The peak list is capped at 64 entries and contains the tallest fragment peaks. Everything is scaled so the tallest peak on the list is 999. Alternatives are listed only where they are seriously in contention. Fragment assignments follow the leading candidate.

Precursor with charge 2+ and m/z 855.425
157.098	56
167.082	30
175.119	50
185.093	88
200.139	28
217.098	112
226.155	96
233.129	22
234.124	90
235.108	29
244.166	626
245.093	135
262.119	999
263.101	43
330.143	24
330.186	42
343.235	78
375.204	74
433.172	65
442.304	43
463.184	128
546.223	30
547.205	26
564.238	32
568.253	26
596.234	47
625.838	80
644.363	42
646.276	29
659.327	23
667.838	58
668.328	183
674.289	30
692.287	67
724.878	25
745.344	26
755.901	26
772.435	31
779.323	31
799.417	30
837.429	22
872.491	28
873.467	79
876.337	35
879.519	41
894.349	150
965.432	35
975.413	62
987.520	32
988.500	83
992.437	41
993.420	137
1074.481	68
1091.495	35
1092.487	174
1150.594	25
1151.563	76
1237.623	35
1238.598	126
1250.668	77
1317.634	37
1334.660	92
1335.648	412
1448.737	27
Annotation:
| m/z | ion |
|---|---|
| 244.166 | y2 |
| 343.235 | y3 |
| 442.304 | y4 |
| 644.363 | y6 |
| 873.467 | y8 |
| 988.500 | y9 |
| 1151.563 | y10 |
| 1238.598 | y11 |
| 1335.648 | y12 |
| 668.328 | y12^2 |
| 1448.737 | y13 |
| 724.878 | y13^2 |
| 262.119 | b2 |
| 375.204 | b3 |
| 226.155 | y2-18 |
| 1317.634 | y12-18 |
| 659.327 | y12-18^2 |
| 245.093 | b2-17 |
| 234.124 | a2 |
| 157.098 | PS-28 internal |
| 167.082 | PS-18 internal |
| 185.093 | PS internal |
| 463.184 | PSYD internal |
| 692.287 | PSYDTQ internal |
Best candidate: FNIPSYDTQSN[Deamidated]VVPK
Estimated probability: 98%
Mods: deamidation on N11 | Molecular formula: C77H116N18O26 | Monoisotopic mass: 1708.8308 Da | Share of listed intensity explained: 64% | Backbone bonds with an ion: 10 of 14 | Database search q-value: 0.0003 | Protein match: Arylphorin (733005, Q1HPP4) | Protein positions: 688-702 | Organism: Bombyx mori | Residues whose order the peaks leave open: F1-N2, T8-Q9, S10-N11, P14-K15

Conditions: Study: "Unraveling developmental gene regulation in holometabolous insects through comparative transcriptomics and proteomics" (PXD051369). Species: Bombyx mori. Experimental condition: material: whole animal; time: pupa, day 3 post-pupation; stage: pupa. The peptides come from proteins digested with trypsin. Which instrument and fragmentation? Orbitrap Exploris 480 and HCD.